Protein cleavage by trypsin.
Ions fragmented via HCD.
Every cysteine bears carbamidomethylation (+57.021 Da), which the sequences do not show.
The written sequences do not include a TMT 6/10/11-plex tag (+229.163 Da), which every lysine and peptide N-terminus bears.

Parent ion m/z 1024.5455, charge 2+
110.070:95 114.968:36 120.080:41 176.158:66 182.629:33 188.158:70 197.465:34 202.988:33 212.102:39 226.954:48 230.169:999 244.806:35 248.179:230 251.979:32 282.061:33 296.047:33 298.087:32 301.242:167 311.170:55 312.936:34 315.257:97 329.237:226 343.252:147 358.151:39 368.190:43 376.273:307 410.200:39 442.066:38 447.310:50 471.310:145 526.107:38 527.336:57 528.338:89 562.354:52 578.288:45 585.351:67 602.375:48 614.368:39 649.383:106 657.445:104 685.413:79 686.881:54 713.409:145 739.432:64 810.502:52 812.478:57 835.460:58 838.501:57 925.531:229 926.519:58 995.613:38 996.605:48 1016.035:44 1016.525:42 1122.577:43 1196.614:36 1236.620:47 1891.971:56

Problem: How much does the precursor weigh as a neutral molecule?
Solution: Mass (neutral) 2047.076 Da, computed as (m/z − 1.00728) × 2.

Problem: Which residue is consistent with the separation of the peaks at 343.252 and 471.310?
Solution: The step is 128.058; glutamine (Q) has residue mass 128.059 and matches it.

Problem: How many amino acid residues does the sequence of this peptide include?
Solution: A total of 13 residues.

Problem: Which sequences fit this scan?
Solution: LQNQVNGTEWSWK
Match probability: 99%

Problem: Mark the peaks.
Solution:
230.169: whole tag
315.257: a1
343.252: b1
376.273: y1
471.310: b2
562.354: y2
585.351: b3
649.383: y3
685.413: a4
713.409: b4
812.478: b5
835.460: y4
926.519: b6
1016.035: p-NH3(2+)
1122.577: y7
1196.614: b9-NH3
1236.620: y8

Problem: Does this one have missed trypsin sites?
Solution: None present.

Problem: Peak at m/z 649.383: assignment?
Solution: What appears at m/z 649.383 is y3, namely the last 3 residues (SWK), charge 1+.

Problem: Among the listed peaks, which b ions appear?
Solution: b1, b2, b3, b4, b5 and b6.

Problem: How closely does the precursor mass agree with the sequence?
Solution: The m/z calculates to 1024.5519, so the error is -6.3 ppm.